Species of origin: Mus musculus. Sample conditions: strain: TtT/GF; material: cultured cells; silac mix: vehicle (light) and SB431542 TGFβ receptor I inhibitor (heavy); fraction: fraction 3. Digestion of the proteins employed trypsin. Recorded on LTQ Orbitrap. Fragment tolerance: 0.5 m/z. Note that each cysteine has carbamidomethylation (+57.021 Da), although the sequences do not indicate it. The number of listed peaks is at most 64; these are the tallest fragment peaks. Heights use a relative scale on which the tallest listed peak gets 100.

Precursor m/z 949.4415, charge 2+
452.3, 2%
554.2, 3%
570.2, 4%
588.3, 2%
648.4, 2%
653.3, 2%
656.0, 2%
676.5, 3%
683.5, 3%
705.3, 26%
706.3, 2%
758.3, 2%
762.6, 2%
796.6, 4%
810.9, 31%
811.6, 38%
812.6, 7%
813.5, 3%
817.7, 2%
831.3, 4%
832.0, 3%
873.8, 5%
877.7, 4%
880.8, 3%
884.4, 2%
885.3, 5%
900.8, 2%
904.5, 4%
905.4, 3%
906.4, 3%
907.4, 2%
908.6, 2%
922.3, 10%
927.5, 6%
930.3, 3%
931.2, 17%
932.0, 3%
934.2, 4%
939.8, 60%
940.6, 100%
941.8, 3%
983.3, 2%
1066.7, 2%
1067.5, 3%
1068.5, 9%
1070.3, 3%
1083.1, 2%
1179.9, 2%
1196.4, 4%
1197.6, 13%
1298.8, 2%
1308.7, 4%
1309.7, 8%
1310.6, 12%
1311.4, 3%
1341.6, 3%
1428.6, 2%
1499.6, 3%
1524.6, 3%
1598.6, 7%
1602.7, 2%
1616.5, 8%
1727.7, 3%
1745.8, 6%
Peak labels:
m/z 452.3: y4
m/z 570.2: b5-H2O
m/z 588.3: b5
m/z 656.0: y11^2
m/z 676.5: y6
m/z 683.5: b6-H2O
m/z 705.3: y12^2
m/z 811.6: y14^2
m/z 940.6: p-H2O^2
m/z 1068.5: y9
m/z 1197.6: y10
m/z 1310.6: y11
m/z 1428.6: b12-H2O
m/z 1499.6: b13-H2O
m/z 1598.6: b14-H2O
m/z 1727.7: b15-H2O
m/z 1745.8: b15
Ranked matches:
1. EFPDVLECTMSHAVEK(+6) (confidence 99%)
Mods: a heavy SILAC label on K16 | Elemental formula: C75[13C]6H126N20O28S2 | Monoisotopic mass: 1896.8693 Da | Mass error: -0.5 ppm | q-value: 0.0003 | From protein: Glutamate--cysteine ligase regulatory subunit (Gclm, O09172) | Position in protein: 65-80 | Residues the ladder does not order: E1-F2, P3-D4, C8-M10, S11-H12, A13-E15